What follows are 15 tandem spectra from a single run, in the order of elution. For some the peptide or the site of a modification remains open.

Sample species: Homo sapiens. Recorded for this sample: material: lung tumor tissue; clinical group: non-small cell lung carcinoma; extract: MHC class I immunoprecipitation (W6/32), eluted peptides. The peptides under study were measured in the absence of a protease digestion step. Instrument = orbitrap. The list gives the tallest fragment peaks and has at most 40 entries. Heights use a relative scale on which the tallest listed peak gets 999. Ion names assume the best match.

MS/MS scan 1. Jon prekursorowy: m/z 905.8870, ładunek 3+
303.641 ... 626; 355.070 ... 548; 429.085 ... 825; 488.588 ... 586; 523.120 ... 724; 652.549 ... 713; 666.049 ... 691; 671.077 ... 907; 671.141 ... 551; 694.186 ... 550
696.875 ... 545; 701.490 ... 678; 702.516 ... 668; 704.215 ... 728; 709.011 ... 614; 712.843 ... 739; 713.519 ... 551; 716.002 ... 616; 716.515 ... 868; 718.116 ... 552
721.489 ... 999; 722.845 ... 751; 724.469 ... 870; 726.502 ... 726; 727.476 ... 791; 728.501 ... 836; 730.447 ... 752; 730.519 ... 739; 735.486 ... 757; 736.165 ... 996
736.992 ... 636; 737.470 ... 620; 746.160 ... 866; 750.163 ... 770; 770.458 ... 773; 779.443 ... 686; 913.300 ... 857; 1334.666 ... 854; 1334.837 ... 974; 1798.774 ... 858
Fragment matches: no ion series assigned
Peptide candidates: unassigned

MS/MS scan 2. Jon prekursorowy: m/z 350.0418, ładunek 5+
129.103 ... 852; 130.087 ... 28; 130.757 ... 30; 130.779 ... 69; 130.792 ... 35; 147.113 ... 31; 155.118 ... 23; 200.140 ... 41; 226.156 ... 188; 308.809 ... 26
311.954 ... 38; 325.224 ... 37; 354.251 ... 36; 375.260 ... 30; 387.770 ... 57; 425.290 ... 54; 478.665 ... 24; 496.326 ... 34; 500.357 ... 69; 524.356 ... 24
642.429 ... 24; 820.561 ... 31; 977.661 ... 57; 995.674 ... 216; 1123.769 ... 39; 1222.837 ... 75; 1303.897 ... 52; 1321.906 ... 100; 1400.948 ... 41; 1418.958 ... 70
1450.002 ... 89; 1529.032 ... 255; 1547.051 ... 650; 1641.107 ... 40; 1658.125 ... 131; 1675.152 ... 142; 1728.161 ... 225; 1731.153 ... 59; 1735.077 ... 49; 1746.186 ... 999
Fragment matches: no ion series assigned
Peptide candidates: no peptide assigned

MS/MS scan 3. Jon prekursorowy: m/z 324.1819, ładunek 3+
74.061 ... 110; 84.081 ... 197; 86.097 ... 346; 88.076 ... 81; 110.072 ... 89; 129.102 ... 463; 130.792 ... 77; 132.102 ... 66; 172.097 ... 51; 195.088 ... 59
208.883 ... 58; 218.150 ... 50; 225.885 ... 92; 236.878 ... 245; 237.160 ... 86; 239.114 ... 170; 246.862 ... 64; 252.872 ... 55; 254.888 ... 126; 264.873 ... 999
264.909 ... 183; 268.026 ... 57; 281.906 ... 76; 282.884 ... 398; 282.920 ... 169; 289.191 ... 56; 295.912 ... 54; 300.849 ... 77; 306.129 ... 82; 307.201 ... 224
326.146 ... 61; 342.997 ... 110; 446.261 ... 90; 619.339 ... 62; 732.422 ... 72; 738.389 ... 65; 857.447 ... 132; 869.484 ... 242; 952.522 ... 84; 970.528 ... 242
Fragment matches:
- a1, 74.061
- immonium K-NH3, 84.081
- immonium L/I, 86.097
- immonium H, 110.072
- y1, 132.102
- b2, 239.114
- b3, 326.146
- y4, 446.261
- y7, 732.422
- y8, 869.484
- precursor, 970.528
Peptide candidates: {"THSAKDAKL": 0.99}
Elemental formula: C41H71N13O14; Calculated monoisotopic mass: 969.5243 Da; Share of listed intensity explained: 28%

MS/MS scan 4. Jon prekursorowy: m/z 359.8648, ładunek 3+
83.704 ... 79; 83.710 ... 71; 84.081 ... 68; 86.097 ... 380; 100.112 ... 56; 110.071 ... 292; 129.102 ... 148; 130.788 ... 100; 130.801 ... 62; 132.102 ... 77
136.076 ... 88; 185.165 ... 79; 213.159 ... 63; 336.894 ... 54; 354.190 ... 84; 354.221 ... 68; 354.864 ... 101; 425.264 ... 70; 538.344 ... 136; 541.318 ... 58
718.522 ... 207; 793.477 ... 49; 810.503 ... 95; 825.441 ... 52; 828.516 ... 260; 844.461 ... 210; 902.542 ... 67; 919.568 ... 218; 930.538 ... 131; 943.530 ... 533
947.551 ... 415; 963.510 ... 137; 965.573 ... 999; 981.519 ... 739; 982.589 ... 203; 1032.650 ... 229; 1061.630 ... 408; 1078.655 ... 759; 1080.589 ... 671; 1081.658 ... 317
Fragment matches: no ion series assigned
Peptide candidates: no confident match

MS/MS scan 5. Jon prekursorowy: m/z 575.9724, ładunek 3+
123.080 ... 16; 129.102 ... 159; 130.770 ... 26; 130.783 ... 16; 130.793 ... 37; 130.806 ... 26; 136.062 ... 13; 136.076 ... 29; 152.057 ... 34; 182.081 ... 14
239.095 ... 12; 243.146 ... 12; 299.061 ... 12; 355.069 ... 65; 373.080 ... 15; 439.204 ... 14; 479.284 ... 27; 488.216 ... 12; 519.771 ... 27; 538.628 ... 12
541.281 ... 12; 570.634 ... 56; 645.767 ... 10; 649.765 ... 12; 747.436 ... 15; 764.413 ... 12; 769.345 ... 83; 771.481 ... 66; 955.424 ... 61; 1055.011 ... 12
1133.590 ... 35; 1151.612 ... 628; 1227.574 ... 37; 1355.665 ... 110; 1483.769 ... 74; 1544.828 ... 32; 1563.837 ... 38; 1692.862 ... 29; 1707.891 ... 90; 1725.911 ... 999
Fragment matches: no ion series assigned
Peptide candidates: no peptide assigned

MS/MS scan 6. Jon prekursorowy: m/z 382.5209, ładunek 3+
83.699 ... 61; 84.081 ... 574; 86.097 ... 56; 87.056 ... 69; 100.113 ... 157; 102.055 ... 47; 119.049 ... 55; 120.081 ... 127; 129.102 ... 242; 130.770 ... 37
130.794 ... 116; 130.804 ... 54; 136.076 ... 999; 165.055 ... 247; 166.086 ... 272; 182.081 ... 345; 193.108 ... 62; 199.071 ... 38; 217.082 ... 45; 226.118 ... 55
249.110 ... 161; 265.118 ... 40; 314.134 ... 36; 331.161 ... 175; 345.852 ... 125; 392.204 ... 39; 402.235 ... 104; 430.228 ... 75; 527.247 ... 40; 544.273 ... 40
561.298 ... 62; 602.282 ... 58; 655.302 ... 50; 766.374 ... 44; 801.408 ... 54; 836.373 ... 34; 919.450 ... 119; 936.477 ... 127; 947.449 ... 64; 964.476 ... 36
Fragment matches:
- immonium K-NH3, 84.081
- immonium N, 87.056
- immonium E, 102.055
- immonium Y, 136.076
- b3++, 166.086
- y1, 182.081
- b3-NH3, 314.134
- b3, 331.161
- b7-H2O++, 392.204
- a4, 402.235
- b4, 430.228
- b5-NH3, 527.247
- b5, 544.273
- y4, 602.282
- b7, 801.408
- a8, 936.477
- b8-NH3, 947.449
- b8, 964.476
Peptide candidates: {"KSDVNKEYY": 0.99}
Elemental formula: C51H76N12O18; Calculated monoisotopic mass: 1144.5401 Da; Share of listed intensity explained: 61%

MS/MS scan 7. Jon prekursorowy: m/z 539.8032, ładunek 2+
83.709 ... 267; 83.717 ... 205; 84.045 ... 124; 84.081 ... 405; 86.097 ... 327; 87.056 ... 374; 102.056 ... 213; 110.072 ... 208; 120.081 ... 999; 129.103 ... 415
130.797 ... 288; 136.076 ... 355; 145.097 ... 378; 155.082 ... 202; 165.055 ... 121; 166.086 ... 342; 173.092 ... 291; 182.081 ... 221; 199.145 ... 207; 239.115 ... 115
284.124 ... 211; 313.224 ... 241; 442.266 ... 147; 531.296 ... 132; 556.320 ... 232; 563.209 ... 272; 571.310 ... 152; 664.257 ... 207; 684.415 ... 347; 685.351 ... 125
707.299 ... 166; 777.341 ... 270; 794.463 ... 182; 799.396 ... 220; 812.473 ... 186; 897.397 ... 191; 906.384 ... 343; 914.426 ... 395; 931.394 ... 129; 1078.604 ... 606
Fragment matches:
- immonium Q-NH3, 84.045
- immonium K-NH3, 84.081
- immonium L/I, 86.097
- immonium N, 87.056
- immonium F, 120.081
- y1, 166.086
- int. AIK, 313.224
- precursor-NH3++, 531.296
- b5, 556.320
- b6, 684.415
- b7-H2O, 794.463
- b7, 812.473
- precursor, 1078.604
Peptide candidates: {"RTNAIKQTF": 0.80}
Probable second peptide in the scan: ATELTHEDY, charge 2, m/z 539.74; its peaks: b2 173.092, y1 182.081, y4 563.209, y5 664.257, y6 777.341, b8 897.397, y7 906.384

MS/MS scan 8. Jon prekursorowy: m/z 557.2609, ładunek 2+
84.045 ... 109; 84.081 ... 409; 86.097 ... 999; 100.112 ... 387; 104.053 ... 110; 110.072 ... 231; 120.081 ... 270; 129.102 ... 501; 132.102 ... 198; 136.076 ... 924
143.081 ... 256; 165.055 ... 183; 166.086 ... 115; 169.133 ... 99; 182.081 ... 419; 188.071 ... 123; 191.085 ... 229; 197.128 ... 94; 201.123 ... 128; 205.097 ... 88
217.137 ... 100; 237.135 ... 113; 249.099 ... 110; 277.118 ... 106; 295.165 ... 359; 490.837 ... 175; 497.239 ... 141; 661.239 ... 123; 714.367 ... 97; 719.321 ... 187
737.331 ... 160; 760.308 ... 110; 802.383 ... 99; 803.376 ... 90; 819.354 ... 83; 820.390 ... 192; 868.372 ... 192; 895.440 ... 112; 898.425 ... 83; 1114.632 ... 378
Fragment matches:
- immonium E-H2O, 84.045
- immonium K-NH3, 84.081
- immonium L/I, 86.097
- immonium M, 104.053
- immonium Y, 136.076
- y1, 182.081
- a2, 191.085
- y2, 295.165
- b7, 819.354
- y7, 895.440
Peptide candidates: {"SMDEKVELY": 0.65}

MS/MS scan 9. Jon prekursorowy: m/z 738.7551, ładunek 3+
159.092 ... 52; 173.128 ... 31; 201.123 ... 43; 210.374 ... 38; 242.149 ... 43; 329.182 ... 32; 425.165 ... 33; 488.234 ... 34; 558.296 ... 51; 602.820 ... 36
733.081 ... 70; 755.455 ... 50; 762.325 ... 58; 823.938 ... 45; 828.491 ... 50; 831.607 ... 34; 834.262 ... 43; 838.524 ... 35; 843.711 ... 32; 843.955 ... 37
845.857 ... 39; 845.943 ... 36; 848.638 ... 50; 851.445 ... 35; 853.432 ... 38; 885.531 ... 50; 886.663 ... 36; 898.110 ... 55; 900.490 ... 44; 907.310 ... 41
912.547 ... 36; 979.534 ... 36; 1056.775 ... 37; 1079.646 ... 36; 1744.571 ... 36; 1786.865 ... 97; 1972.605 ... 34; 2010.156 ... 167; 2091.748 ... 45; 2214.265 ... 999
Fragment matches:
- immonium W, 159.092
- precursor-NH3+++, 733.081
- b12++, 755.455
- y12++, 851.445
- b14++, 912.547
- y14++, 979.534
- b15, 2010.156
Peptide candidates: {"KKKKPKKEEEQKWKWW": 0.70}

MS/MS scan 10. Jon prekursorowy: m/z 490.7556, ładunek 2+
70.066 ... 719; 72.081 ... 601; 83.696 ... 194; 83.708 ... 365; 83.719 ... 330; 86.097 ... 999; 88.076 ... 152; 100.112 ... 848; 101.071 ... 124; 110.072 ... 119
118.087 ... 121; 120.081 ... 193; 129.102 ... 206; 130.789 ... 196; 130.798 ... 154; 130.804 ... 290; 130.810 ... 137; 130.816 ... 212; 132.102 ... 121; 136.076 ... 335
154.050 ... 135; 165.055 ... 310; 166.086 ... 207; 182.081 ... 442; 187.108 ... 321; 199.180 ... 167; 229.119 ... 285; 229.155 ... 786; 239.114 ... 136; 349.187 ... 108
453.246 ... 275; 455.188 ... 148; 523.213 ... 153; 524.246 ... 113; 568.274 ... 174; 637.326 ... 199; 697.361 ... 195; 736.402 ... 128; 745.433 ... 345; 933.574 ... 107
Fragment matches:
- immonium P, 70.066
- immonium L/I, 86.097
- immonium H, 110.072
- y1, 132.102
- y2, 229.155
- b2, 239.114
- b4, 455.188
- b5, 568.274
Peptide candidates: {"THTDLPSPL": 0.85}
Elemental formula: C43H69N11O15; Calculated monoisotopic mass: 979.4975 Da; Share of listed intensity explained: 29%

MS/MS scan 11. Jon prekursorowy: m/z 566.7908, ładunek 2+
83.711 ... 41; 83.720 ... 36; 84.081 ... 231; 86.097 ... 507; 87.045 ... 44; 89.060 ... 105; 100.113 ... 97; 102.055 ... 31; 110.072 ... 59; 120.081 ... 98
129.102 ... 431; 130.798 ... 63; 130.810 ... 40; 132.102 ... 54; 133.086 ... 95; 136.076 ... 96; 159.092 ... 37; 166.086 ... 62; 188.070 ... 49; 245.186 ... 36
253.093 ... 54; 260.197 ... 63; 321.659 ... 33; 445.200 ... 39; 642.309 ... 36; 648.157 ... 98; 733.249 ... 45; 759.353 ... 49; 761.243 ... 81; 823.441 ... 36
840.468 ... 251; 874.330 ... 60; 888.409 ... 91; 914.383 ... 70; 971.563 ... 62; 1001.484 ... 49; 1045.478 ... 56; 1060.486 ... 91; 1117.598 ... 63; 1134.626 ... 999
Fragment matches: no ion series assigned
Peptide candidates: no confident match

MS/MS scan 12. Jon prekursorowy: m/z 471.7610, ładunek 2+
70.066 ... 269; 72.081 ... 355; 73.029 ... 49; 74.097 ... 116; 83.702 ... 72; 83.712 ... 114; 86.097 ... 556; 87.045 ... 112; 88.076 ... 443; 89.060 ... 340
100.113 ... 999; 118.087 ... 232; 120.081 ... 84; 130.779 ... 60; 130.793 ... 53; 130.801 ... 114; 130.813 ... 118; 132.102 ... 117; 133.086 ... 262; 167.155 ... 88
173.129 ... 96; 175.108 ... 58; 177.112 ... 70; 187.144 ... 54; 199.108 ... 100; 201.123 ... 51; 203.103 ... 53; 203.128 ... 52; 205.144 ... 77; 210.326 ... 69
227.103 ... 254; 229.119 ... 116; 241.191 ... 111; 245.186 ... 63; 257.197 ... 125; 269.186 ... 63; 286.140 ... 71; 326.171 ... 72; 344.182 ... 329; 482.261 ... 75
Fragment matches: no ion series assigned
Peptide candidates: none found

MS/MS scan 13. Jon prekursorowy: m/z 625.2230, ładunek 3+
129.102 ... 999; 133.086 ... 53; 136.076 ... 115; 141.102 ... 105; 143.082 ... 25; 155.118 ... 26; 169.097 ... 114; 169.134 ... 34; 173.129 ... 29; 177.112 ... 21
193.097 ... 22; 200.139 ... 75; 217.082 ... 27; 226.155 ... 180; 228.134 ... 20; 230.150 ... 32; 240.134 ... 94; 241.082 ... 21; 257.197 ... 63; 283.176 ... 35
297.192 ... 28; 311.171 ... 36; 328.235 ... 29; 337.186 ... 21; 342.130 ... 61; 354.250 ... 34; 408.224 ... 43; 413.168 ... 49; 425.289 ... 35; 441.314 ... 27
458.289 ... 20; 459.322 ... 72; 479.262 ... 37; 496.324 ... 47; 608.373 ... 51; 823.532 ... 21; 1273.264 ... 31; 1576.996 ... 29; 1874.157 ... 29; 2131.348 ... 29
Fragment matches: no ion series assigned
Peptide candidates: not identified

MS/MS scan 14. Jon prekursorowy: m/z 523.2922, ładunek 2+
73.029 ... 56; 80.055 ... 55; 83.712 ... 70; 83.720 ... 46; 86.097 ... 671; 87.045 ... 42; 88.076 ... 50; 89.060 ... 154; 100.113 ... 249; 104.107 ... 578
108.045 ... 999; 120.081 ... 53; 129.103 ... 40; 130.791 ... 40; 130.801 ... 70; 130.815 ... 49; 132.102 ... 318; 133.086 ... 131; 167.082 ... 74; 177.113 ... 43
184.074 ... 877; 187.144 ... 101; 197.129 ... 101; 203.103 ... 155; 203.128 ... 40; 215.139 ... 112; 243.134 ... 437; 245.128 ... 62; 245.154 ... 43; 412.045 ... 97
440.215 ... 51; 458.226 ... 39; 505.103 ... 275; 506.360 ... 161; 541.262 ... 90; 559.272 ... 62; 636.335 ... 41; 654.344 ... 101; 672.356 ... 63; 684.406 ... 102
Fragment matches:
- immonium L/I, 86.097
- y1, 132.102
- y2-H2O, 243.134
- b4-H2O, 440.215
- b4, 458.226
- b5-H2O, 541.262
- b5, 559.272
- b6-H2O, 654.344
- b6, 672.356
Peptide candidates: {"ISEQTLLEL": 0.90}
Elemental formula: C46H80N10O17; Calculated monoisotopic mass: 1044.5703 Da; Share of listed intensity explained: 27%

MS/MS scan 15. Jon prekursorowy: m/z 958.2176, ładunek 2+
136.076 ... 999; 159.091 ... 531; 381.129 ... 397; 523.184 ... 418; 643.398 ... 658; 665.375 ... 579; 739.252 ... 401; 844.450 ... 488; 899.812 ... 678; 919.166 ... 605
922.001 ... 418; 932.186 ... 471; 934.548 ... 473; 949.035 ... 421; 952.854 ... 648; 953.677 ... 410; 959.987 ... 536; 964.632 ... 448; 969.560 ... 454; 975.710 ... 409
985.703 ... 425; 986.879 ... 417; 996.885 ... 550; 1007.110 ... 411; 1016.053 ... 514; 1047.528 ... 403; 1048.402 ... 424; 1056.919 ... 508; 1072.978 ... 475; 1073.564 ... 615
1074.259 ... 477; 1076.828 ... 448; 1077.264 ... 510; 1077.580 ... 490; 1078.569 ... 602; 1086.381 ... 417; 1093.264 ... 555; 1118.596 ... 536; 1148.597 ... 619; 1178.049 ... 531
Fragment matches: no ion series assigned
Peptide candidates: no confident match